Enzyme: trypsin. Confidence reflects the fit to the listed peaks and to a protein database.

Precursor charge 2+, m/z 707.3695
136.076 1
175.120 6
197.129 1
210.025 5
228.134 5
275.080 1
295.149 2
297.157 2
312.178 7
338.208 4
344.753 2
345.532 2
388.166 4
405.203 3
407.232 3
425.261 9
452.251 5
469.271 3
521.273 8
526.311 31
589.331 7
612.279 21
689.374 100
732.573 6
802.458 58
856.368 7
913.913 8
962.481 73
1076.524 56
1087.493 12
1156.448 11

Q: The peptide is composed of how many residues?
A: 11 residues.

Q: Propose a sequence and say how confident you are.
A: (pyro)-QLLNC(cam)LYTLHR
Est. probability: 0.99

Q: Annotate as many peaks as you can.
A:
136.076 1 immonium Y
175.120 6 y1
197.129 1 a2
210.025 5 unknown
228.134 5 int(LN)
275.080 1 int(NC(cam))
295.149 2 y2-NH3
297.157 2 unknown
312.178 7 y2
338.208 4 b3
344.753 2 unknown
345.532 2 unknown
388.166 4 int(LNC(cam))
405.203 3 unknown
407.232 3 unknown
425.261 9 y3
452.251 5 b4
469.271 3 unknown
521.273 8 unknown
526.311 31 y4
589.331 7 unknown
612.279 21 b5
689.374 100 y5
732.573 6 unknown
802.458 58 y6
856.368 7 unknown
913.913 8 unknown
962.481 73 y7
1076.524 56 y8
1087.493 12 unknown
1156.448 11 unknown

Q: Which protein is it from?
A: Alpha-1,4 glucan phosphorylase (BN1205_094750, A0A125YFU7, Toxoplasma gondii), residues 625 to 635.